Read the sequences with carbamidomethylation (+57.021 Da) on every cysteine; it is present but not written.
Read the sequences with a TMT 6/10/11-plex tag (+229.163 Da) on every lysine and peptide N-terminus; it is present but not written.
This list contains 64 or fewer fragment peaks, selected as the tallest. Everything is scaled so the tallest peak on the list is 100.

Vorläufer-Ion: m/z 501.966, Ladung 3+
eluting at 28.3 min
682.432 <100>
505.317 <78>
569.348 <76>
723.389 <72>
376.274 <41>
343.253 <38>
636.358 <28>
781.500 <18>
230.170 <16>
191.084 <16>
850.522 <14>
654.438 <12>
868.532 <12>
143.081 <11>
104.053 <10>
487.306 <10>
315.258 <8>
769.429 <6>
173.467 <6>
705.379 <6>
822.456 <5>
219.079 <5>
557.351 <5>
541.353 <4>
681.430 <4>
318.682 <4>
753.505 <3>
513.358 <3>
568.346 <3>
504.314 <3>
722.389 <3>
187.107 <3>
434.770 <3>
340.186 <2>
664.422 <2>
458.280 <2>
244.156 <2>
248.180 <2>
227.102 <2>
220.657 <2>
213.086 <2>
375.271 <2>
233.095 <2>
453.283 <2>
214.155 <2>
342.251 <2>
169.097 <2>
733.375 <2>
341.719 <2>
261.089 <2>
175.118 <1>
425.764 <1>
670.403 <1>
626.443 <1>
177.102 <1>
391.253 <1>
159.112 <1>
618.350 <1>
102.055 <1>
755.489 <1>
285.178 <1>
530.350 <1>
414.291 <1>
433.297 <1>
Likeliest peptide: IPELVSMEK 99%
Elemental formula: C62[13C]8H120N12[15N]2O19S; Calculated mass: 1502.8784 Da; Bonds covered: 7 of 8; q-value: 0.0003; Taxon: Chaetomium thermophilum; Observed mass: 1502.876 Da
What each peak is: b4 = 682.432, y2 = 505.317, b3 = 569.348, y4 = 723.389, y1 = 376.274, b1 = 343.253, y3 = 636.358, b5 = 781.500, tag ion = 230.170, int(SM-CO) = 191.084, b6-H2O = 850.522, a4 = 654.438, b6 = 868.532, immonium M = 104.053, y2-H2O = 487.306, a1 = 315.258, y4-H2O = 705.379, y5 = 822.456, int(SM) = 219.079, a3 = 541.353, y3 2+ = 318.682, a5 = 753.505, int(VS) = 187.107, int(PEL) = 340.186, b4-H2O = 664.422, y2-H2O 2+ = 244.156, int(PE) = 227.102, int(ME-CO) = 233.095, int(VS-H2O) = 169.097, int(ME) = 261.089, int(VS-CO) = 159.112, y3-H2O = 618.350, immonium E = 102.055

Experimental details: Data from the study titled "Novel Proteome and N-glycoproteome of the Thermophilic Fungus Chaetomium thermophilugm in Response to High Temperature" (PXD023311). Origin (species): Thermochaetoides thermophila. Recorded for this sample: strain: CGMCC 3.17990; material: mycelium; medium: CCM medium; time: 3 days growth; temperature: 30, 50 and 55 °C mixed in one TMT set; fraction: 6. For digestion, trypsin was used. Instrument used: Q Exactive Plus. Fragmentation used: HCD.